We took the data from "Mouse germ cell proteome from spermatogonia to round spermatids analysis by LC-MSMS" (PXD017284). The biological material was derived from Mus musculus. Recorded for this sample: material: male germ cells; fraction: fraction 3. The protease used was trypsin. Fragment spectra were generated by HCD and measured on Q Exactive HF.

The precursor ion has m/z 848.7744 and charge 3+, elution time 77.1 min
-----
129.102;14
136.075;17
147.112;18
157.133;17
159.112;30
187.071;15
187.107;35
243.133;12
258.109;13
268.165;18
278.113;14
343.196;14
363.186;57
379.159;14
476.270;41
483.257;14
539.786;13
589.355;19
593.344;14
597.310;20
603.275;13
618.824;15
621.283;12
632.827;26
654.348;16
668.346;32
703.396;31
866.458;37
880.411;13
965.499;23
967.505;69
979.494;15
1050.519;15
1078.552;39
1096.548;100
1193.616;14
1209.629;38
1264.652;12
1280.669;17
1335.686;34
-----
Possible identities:
1) VSVGIHKEDIDAAIETYNLLSEK: 99%
Formula: C112H182N28O39
Calculated mass: 2543.3119 Da
Backbone bonds with an ion: 15 of 22
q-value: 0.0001
Protein: Ribonucleoside-diphosphate reductase large subunit (Rrm1, P07742)
Protein positions: 174-196
Measured neutral mass: 2543.301 Da
Residues the ladder does not order: V1-S2, V3-G4, I5-H6, K7-D9, I10-D11, S21-E22
Explained peaks: 1096.55 y9; 967.51 y8; 363.19 y3; 476.27 y4; 1209.63 y10; 866.46 y7; 187.11 b2; 1335.69 b13; 668.35 b13(2+); 703.40 y6; 159.11 a2; 632.83 b12(2+); 965.50 b9; 597.31 b11(2+); 589.36 y5; 147.11 y1; 268.17 b3-H2O; 136.08 imm. Y; 1280.67 y11; 187.07 DA internal; 1193.62 b11; 343.20 b4; 593.34 b6; 379.16 TYN internal; 278.11 YN internal; 483.26 b9(2+); 129.10 y1-H2O; 258.11 DAA internal; 243.13 IE internal; 1264.65 b12